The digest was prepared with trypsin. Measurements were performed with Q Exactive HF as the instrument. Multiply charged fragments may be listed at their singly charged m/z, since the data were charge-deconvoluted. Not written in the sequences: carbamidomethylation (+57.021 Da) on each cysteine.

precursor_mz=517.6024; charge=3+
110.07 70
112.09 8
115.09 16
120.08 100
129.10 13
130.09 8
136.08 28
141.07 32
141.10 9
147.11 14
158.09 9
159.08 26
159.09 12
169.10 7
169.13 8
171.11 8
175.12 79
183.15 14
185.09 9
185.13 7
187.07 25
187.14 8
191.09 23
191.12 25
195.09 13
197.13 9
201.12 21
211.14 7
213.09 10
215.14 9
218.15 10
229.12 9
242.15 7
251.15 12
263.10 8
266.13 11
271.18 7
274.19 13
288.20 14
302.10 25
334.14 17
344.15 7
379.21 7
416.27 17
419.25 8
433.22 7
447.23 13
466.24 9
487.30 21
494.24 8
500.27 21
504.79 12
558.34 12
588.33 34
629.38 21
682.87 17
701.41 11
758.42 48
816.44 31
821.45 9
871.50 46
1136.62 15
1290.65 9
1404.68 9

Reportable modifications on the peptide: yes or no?
Nope.

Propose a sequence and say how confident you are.
ADDLAGHLEAAAGLAR - high, 99%

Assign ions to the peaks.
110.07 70 immonium H
112.09 8 immonium R-NH3
115.09 16 unknown
120.08 100 unknown
129.10 13 unknown
130.09 8 unknown
136.08 28 unknown
141.07 32 unknown
141.10 9 unknown
147.11 14 unknown
158.09 9 y(1)-NH3
159.08 26 a(2)
159.09 12 unknown
169.10 7 unknown
169.13 8 unknown
171.11 8 unknown
175.12 79 y(1)
183.15 14 unknown
185.09 9 unknown
185.13 7 unknown
187.07 25 b(2)
187.14 8 unknown
191.09 23 unknown
191.12 25 unknown
195.09 13 unknown
197.13 9 unknown
201.12 21 unknown
211.14 7 unknown
213.09 10 unknown
215.14 9 unknown
218.15 10 unknown
229.12 9 unknown
242.15 7 int LAG
251.15 12 unknown
263.10 8 unknown
266.13 11 int AGH
271.18 7 unknown
274.19 13 unknown
288.20 14 unknown
302.10 25 b(3)
334.14 17 unknown
344.15 7 int DDL
379.21 7 int LAGH
416.27 17 y(4)
419.25 8 unknown
433.22 7 unknown
447.23 13 unknown
466.24 9 unknown
487.30 21 y(5)
494.24 8 unknown
500.27 21 unknown
504.79 12 y(10)^2+
558.34 12 y(6)
588.33 34 unknown
629.38 21 y(7)
682.87 17 y(14)^2+
701.41 11 unknown
758.42 48 y(8)
816.44 31 unknown
821.45 9 unknown
871.50 46 y(9)
1136.62 15 y(12)
1290.65 9 unknown
1404.68 9 unknown

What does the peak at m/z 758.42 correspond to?
The ion observed at m/z 758.42 is y(8). It represents the last 8 residues (EAAAGLAR), charge 1+.

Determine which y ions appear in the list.
y1, y4, y5, y6, y7, y8, y9, y10, y12 and y14.